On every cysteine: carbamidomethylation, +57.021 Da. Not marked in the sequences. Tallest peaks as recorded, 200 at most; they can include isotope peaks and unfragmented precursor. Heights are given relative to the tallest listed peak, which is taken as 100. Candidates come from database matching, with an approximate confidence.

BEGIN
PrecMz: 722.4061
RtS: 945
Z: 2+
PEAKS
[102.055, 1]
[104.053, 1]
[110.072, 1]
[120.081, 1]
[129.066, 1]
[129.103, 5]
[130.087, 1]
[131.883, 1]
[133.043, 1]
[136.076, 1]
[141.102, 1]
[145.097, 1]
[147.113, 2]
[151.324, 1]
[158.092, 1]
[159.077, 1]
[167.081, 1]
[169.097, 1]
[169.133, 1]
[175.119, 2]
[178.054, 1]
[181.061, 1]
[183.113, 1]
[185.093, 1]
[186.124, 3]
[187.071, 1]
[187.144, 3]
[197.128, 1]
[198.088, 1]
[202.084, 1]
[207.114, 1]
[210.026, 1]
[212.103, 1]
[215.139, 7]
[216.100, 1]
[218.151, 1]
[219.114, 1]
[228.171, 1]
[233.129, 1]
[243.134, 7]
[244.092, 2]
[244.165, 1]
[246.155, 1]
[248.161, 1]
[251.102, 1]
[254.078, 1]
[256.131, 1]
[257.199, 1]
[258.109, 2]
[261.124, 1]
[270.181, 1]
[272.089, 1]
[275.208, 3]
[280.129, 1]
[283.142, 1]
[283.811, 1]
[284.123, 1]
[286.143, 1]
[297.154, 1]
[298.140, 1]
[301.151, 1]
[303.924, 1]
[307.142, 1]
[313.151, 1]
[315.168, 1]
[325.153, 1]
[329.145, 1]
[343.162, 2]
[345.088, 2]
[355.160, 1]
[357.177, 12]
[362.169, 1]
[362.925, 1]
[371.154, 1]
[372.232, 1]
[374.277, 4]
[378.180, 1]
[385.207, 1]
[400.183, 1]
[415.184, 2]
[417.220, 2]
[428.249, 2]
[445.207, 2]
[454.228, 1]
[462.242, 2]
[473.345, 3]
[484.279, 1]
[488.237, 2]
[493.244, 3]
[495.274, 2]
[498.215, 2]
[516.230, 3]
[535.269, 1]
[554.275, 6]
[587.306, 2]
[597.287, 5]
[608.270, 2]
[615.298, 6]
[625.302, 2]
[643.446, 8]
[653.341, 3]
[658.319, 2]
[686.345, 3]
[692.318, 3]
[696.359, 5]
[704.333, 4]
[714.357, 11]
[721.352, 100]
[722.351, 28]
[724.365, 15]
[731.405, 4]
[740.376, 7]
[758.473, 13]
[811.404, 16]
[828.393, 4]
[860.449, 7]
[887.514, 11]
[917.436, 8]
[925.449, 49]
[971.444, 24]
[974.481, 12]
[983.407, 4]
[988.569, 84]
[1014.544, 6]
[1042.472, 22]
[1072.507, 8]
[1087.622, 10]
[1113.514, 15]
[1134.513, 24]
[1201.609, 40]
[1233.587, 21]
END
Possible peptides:
1) LENVTEDGLVVKK | 99%
PTMs: none
Mass error: -0.3 ppm
Cleavages seen: 10 of 12
Measured neutral mass: 1442.798 Da
Residues whose order the peaks leave open: L1-E2, G8-L9
Assignments: 147.113 y1 +K, 275.208 y2 +K, 374.277 y3 +V, 473.345 y4 +V, 643.446 y6 +GL, 758.473 y7 +D, 887.514 y8 +E, 988.569 y9 +T, 243.134 b2 +LE, 357.177 b3 +N, 129.103 y1-H2O, 130.087 y1-NH3, 257.199 y2-H2O, 215.139 a2, 270.181 internal GLV, 297.154 internal NVT-H2O, 315.168 internal NVT, 325.153 internal ENV-H2O, 343.162 internal ENV, 385.207 internal DGLV, 415.184 internal EDGL, 102.055 imm(E)

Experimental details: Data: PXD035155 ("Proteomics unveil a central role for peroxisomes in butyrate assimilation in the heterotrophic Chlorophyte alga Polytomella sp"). The analysed material came from Polytomella sp. SAG 198.80. Experimental condition: strain: SAG 198.80; material: cells; medium: HAP medium with acetate (1 gC/L); time: exponential growth phase. Proteins were cut into peptides with trypsin. Acquired on Q Exactive HF.